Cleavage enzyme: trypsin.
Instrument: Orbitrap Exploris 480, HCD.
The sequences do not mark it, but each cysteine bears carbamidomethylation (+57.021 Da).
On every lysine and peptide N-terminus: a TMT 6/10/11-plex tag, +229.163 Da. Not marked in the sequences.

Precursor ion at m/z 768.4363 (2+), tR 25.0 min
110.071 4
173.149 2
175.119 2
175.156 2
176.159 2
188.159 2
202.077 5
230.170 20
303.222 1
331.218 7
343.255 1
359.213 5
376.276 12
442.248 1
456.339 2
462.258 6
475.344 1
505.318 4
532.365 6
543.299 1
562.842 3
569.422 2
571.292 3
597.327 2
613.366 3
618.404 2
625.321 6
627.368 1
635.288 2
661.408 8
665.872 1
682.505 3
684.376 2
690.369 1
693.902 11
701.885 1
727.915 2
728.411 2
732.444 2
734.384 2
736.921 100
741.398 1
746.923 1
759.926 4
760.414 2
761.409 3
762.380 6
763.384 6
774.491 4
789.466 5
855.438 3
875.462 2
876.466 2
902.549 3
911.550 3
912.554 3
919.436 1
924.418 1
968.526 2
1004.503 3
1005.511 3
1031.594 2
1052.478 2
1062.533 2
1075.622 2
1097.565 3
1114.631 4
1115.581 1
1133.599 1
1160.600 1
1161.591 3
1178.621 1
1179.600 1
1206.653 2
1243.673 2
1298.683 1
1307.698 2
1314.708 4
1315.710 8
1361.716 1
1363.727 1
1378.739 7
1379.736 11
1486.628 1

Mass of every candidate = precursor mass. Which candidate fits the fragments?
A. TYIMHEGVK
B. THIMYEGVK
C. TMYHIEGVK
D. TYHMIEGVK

Answer: C (TMYHIEGVK). Tally of matched b and y ions: 8 for A, 8 for B, 13 for C and 10 for D.

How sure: 0.99
Peak identities:
376.276,y1
475.344,y2
532.365,y3
661.408,y4
774.491,y5
911.550,y6
331.218,b1
462.258,b2
625.321,b3
762.380,b4
875.462,b5
1004.503,b6
1160.600,b8
303.222,a1
597.327,a3
734.384,a4
759.926,parent-NH3^2+
110.071,immonium H
230.170,intact tag
912.554,y6 13C
1005.511,b6 13C